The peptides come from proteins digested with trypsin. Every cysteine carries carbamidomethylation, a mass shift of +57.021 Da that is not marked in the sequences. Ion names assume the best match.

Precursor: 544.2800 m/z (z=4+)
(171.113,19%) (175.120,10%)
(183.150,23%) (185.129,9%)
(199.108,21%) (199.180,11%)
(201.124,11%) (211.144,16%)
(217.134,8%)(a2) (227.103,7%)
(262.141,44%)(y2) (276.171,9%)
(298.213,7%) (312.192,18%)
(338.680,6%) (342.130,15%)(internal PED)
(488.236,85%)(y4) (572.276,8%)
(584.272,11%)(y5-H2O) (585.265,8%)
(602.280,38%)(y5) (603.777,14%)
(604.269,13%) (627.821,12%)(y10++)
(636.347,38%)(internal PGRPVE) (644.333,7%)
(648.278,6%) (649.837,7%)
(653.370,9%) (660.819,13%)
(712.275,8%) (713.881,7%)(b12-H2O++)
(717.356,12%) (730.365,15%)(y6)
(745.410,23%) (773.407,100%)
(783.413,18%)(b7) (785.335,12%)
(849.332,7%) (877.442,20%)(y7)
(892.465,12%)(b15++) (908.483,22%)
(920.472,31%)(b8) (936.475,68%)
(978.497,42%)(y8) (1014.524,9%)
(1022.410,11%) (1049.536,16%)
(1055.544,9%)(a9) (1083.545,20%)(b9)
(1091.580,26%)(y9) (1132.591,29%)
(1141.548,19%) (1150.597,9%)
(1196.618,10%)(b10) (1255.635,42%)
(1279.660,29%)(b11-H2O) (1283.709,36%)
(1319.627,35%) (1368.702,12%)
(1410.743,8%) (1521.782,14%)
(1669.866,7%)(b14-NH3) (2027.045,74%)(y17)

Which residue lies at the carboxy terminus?
K, that is, lysine.

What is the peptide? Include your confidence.
FPGRPVEHYLTFKNPEDK 99%

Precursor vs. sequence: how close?
Calculated m/z: 544.2812; error: -2.2 ppm.

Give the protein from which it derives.
sphingolipid C(9)-methyltransferase (SMACR_02133, A0A8S8ZW78), residues 118 to 135.

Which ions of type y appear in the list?
y2, y4, y5, y6, y7, y8, y9, y10 and y17.

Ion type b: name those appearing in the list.
b7, b8, b9, b10 and b15.